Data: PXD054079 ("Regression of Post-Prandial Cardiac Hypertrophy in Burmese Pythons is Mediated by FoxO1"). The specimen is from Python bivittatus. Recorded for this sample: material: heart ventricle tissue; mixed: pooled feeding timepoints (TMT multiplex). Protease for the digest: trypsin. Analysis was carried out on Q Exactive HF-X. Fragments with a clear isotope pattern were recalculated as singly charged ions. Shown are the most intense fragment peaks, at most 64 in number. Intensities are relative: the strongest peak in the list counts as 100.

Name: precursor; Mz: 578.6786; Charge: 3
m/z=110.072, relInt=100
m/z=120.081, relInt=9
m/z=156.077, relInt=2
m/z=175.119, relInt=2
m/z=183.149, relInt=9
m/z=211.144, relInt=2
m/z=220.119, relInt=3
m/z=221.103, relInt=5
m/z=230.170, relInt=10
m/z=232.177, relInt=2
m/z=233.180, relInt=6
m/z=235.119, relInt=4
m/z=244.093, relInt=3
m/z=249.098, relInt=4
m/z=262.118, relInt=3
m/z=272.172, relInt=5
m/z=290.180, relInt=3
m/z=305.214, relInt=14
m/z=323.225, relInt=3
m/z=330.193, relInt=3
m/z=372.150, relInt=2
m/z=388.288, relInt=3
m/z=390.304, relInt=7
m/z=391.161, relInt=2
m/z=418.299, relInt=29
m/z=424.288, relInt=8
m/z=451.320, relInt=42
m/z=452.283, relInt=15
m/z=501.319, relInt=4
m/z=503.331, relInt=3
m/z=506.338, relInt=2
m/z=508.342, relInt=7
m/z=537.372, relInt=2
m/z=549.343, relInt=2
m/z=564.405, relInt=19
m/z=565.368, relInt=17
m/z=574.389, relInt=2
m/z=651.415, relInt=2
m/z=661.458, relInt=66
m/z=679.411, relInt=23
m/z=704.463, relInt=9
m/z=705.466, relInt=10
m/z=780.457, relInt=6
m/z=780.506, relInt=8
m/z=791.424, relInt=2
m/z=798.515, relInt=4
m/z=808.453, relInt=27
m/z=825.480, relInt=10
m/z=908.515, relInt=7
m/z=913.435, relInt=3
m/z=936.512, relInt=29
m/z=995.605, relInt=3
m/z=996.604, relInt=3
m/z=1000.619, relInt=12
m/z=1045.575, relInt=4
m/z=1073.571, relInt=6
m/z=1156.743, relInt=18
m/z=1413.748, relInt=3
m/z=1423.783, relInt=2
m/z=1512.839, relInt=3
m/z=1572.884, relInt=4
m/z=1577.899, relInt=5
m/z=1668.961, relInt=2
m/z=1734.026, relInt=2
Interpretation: [TMTpro]-LFNEQHPLK[TMTpro]
Chance of being right: 0.99
Modified residues: a TMTpro tag on the N-terminus and a TMTpro tag on K9; Molecular formula: C68[13C]14H130N16[15N]4O20; Intensity explained: 71%; Bond coverage: 8 of 8; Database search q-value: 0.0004; Species: Python bivittatus; Neutral mass: 1733.014 Da
Marked peaks: 110.072 imm H, 120.081 imm F, 183.149 int PL-CO, 211.144 int PL, 235.119 int HP, 244.093 int NE, 262.118 int FN, 305.214 tag ion, 372.150 int NEQ, 390.304 a1+, 391.161 int FNE, 418.299 b1+, 451.320 y1+, 537.372 a2+, 564.405 y2+, 565.368 b2+, 651.415 a3+, 661.458 y3+, 679.411 b3+, 780.457 a4+, 780.506 y4-H2O+, 791.424 b4-NH3+, 798.515 y4+, 808.453 b4+, 908.515 a5+, 936.512 b5+, 1045.575 a6+, 1073.571 b6+, 1734.026 precursor+